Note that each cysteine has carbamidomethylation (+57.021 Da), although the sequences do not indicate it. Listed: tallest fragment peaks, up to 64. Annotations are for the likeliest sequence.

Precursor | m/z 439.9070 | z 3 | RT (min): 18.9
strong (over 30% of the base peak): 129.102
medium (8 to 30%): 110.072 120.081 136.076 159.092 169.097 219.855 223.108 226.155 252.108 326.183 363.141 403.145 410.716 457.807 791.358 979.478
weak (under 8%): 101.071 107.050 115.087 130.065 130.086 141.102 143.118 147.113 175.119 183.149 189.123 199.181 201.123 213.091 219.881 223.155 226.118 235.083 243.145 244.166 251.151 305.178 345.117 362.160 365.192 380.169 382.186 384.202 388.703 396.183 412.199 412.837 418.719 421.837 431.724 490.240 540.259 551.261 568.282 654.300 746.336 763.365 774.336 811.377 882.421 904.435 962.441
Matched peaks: 189.12 is y_2; 326.18 is y_3; 568.28 is y_5; 811.38 is y_7; 882.42 is y_8; 979.48 is y_9; 490.24 is y_9^2; 551.26 is y_5-NH3; 962.44 is y_9-NH3; 183.15 is a_2; 101.07 is imm(Q); 110.07 is imm(H); 159.09 is imm(W)
Candidates, best first:
#1 LPKPAGWQNHIG - firm, 99%
Molecular formula: C61H92N18O15; Explained intensity: 20%; Bond coverage: 6 of 11; Source protein: Alpha-1,2 mannosyltransferase KTR1 (KTR1, P27810); Location: 382-393; Species: Saccharomyces cerevisiae; Order not shown by the fragments: L1-K3, G6-W7, Q8-N9, I11-G12

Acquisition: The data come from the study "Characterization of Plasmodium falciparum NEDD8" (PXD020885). Source organism: Saccharomyces cerevisiae. The sample: strain: BY4741; material: anti-HA immunoprecipitate of cell lysate; genotype: wild type; treatment: anti-HA immunoprecipitation; medium: YPD; extract: in-gel tryptic digest. Digestion: trypsin. Instrument and fragmentation method: Q Exactive HF, HCD.